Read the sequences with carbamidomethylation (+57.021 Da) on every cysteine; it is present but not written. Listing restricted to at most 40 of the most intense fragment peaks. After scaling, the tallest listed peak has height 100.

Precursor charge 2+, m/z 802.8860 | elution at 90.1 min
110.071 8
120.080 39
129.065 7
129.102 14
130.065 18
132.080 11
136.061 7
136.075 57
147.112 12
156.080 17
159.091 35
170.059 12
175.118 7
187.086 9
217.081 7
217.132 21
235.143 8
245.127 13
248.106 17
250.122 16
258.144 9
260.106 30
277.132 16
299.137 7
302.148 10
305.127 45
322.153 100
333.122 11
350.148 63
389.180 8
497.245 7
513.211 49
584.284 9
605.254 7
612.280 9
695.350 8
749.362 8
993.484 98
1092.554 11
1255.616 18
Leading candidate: WYYVPFGSSEIEK (prob. 90%)
Modifications: none | Elemental formula: C78H105N15O22 | Calculated monoisotopic mass: 1603.7559 Da | Mass error: +1.0 ppm | Observed mass: 1603.757 Da | Stretches of unproven order: W1-Y2, P5-F6, G7-E12
Fragment ions:
110.071 8 ?
120.080 39 immonium F
129.065 7 ?
129.102 14 y1-H2O+
130.065 18 ?
132.080 11 ?
136.061 7 ?
136.075 57 immonium Y
147.112 12 y1+
156.080 17 ?
159.091 35 immonium W
170.059 12 ?
175.118 7 ?
187.086 9 ?
217.081 7 int. SE
217.132 21 int. PF-CO
235.143 8 ?
245.127 13 int. PF
248.106 17 ?
250.122 16 ?
258.144 9 y2-H2O+
260.106 30 ?
277.132 16 ?
299.137 7 ?
302.148 10 int. PFG
305.127 45 ?
322.153 100 a2+
333.122 11 ?
350.148 63 b2+
389.180 8 int. PFGS
497.245 7 y9++
513.211 49 b3+
584.284 9 a4+
605.254 7 int. PFGSSE
612.280 9 b4+
695.350 8 ?
749.362 8 y7+
993.484 98 y9+
1092.554 11 y10+
1255.616 18 y11+

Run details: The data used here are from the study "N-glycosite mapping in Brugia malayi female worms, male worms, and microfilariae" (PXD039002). Sample from Brugia malayi. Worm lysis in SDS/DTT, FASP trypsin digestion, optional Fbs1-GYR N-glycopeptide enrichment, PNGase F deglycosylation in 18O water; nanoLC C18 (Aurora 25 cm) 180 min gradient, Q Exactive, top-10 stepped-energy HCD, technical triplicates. The sample: material: microfilariae; time: microfilariae; treatment: PNGase F deglycosylation in 18O water; extract: total tryptic peptides (no enrichment). The peptides come from proteins digested with trypsin. Fragmentation was carried out by HCD, with Q Exactive as the instrument.